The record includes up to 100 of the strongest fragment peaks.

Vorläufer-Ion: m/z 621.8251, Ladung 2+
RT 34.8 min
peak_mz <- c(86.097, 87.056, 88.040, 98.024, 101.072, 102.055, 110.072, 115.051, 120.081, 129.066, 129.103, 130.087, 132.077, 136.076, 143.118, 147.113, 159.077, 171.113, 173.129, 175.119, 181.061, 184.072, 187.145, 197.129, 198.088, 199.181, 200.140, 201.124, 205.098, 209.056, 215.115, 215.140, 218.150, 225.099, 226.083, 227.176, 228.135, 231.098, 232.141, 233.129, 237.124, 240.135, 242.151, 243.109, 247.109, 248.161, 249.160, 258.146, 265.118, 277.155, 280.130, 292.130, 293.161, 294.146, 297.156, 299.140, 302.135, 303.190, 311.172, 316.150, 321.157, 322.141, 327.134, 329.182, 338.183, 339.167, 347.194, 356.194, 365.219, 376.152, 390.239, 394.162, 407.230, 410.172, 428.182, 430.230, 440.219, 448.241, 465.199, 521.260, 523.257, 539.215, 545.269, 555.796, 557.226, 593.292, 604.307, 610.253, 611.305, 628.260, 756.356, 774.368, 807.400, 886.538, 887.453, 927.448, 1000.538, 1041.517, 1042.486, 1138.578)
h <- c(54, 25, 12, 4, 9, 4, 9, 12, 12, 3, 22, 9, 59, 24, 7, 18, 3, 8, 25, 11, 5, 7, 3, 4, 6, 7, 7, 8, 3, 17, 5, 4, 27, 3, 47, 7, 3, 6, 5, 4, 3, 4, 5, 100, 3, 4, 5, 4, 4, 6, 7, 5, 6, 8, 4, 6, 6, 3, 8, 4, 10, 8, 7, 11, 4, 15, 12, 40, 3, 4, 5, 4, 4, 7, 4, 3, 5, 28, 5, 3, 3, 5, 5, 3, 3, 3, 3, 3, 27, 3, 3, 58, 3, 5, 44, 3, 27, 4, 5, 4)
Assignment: NQLIYYTEAK
Certainty: 99%
Modified residues: none
Molecular formula: C57H87N13O18
Monoisotopic mass: 1241.6292 Da
Precursor error: +5.2 ppm
Explained intensity: 68%
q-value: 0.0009
Neutral mass: 1241.636 Da
Marked peaks: {"243.109": "b(2)+", "774.368": "y(6)+", "86.097": "imm L/I", "226.083": "b(2)-NH3+", "887.453": "y(7)+", "356.194": "b(3)+", "448.241": "y(4)+", "218.150": "y(2)+", "1000.538": "y(8)+", "611.305": "y(5)+", "87.056": "a(1)+", "136.076": "imm Y", "129.103": "y(1)-H2O+", "147.113": "y(1)+", "339.167": "b(3)-NH3+", "347.194": "y(3)+", "329.182": "y(3)-H2O+", "101.072": "imm Q", "130.087": "y(1)-NH3+", "201.124": "y(2)-NH3+", "199.181": "internal LI-CO", "227.176": "internal LI", "200.140": "y(2)-H2O+", "327.134": "internal YY", "410.172": "internal YYT-H2O", "277.155": "internal IY", "302.135": "internal TEA", "231.098": "internal TE", "299.140": "internal YY-CO", "249.160": "internal IY-CO", "390.239": "internal LIY", "215.115": "a(2)+", "242.151": "internal QL", "465.199": "internal YTEA", "440.219": "internal IYY", "376.152": "internal YTE-H2O", "428.182": "internal YYT", "265.118": "internal YT", "394.162": "internal YTE", "338.183": "b(3)-H2O+", "102.055": "imm E", "225.099": "b(2)-H2O+", "756.356": "y(6)-H2O+", "593.292": "y(5)-H2O+", "557.226": "internal YYTE", "237.124": "internal YT-CO", "247.109": "internal YT-H2O", "555.796": "y(9)-H2O++", "430.230": "y(4)-H2O+"}

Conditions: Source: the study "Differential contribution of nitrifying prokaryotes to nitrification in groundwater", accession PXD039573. Conditions of this sample: material: groundwater filter biomass (0.2 µm); setting: karstic carbonate rock aquifer groundwater; extract: phenol-chloroform protein extract, in-gel tryptic digest. Cleaved with trypsin. Recorded with HCD fragmentation (instrument: Q Exactive HF).